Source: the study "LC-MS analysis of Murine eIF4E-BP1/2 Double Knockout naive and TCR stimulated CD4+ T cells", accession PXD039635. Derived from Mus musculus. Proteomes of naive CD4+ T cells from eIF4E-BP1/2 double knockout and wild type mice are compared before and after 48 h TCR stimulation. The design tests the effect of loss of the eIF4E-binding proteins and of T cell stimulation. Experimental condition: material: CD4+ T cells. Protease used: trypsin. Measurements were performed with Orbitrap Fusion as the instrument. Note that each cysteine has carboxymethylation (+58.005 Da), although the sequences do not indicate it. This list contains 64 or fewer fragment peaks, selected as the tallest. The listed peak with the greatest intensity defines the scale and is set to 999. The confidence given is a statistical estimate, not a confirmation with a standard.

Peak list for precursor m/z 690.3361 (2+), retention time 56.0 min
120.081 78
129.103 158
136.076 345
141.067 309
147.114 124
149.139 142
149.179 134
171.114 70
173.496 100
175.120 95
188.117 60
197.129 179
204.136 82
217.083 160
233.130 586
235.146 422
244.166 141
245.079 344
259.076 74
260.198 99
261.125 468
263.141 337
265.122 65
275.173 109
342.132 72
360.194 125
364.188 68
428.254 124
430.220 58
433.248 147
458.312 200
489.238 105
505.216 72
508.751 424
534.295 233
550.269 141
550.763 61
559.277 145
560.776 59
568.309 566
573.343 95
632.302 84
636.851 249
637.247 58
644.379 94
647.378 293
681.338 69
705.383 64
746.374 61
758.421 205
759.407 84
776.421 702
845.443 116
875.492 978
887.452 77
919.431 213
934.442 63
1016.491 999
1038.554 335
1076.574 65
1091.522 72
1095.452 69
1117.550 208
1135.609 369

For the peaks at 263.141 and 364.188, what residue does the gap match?
Observed difference: 101.047. Matching residue: threonine (T). Residue mass: 101.048.

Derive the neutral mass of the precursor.
Neutral mass = 2 × (m/z − 1.00728) = 1378.658 Da.

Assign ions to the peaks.
175.120,y1 +R
458.312,y4 +IGL
573.343,y5 +D
644.379,y6 +A
758.421,y7 +N
919.431,y8 +C
1016.491,y9 +P
508.751,y9++
1117.550,y10 +T
559.277,y10++
263.141,b2 +VY
364.188,b3 +T
550.269,y10-H2O++
550.763,y10-NH3++
632.302,y11-NH3++
235.146,a2
681.338,precursor-H2O++
136.076,imm Y

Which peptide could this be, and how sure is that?
1. VYTPCNADIGLR	99%

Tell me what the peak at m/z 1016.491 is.
mz=1016.491; ion=y9; description=the last 9 residues (PCNADIGLR), charge 1+

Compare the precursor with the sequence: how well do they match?
We calculate m/z 690.3348, so the error is +1.8 ppm.

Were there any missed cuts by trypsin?
Missed sites: 0.

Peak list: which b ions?
b2 and b3.